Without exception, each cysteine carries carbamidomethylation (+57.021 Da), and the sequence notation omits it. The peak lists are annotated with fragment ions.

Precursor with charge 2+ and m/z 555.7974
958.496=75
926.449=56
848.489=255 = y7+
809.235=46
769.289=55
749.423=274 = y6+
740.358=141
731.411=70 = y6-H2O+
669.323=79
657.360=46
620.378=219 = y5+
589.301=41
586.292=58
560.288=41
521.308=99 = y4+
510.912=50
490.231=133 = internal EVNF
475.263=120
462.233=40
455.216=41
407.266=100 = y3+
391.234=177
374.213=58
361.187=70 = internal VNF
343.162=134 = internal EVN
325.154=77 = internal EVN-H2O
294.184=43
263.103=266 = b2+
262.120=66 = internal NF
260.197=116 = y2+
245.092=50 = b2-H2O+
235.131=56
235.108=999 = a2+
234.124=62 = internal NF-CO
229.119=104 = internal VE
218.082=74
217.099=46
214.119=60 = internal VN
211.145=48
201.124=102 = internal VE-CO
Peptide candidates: {"DFVEVNFLK": "99%"}
Modified residues: none
Chemical formula: C53H79N11O15
Calculated mass: 1109.5757 Da
Precursor error: +4.1 ppm
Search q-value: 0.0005
Observed mass: 1109.580 Da

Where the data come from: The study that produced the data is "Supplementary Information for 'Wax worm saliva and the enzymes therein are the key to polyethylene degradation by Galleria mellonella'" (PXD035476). The biological source of the sample is Galleria mellonella. The study asks whether wax worm (Galleria mellonella larva) saliva and its enzymes oxidize and depolymerize polyethylene. Saliva proteins were profiled by shotgun proteomics, and fractions from size exclusion and ion exchange chromatography were analysed to narrow down candidate oxidases. Sample details: material: saliva; time: larva; medium: beeswax. Proteolysis was carried out with trypsin. Source instrument: Q Exactive HF.